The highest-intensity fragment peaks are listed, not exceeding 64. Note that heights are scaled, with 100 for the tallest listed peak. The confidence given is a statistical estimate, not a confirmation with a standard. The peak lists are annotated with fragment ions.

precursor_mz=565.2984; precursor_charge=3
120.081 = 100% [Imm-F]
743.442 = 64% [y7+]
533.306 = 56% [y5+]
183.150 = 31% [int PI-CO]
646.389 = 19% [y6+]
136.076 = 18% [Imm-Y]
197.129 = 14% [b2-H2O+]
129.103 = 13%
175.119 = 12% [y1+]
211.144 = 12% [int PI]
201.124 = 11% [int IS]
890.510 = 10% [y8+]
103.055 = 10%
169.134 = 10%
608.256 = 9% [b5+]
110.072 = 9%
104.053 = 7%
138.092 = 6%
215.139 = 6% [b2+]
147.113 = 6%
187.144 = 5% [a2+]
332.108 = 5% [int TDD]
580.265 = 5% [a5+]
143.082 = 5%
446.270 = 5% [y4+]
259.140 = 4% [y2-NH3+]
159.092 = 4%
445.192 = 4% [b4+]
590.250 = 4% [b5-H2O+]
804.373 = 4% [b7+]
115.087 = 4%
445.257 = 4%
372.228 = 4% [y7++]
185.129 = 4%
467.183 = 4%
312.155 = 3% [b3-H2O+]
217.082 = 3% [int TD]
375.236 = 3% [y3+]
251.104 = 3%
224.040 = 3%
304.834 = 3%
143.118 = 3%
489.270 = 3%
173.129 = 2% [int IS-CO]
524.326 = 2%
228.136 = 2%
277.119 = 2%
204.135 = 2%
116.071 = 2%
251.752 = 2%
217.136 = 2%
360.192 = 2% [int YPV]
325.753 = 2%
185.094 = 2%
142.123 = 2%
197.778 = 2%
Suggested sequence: LTDDYPVFPISAVTR (prob. 99%)
PTMs: none | Theoretical neutral mass: 1692.8723 Da | Bond coverage: 10 of 14 | Protein: GTPase Obg (obg, P20964) | Residues: 300-314 | Measured neutral mass: 1692.873 Da | Order not fixed by the main ion series: L1-T2, P6-V7, V13-T14

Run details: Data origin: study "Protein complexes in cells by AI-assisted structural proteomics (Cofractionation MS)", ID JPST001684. Species sampled: Bacillus subtilis subsp. subtilis str. 168. Sample conditions: strain: 168. For digestion, trypsin was used. Analysis was carried out on Q Exactive.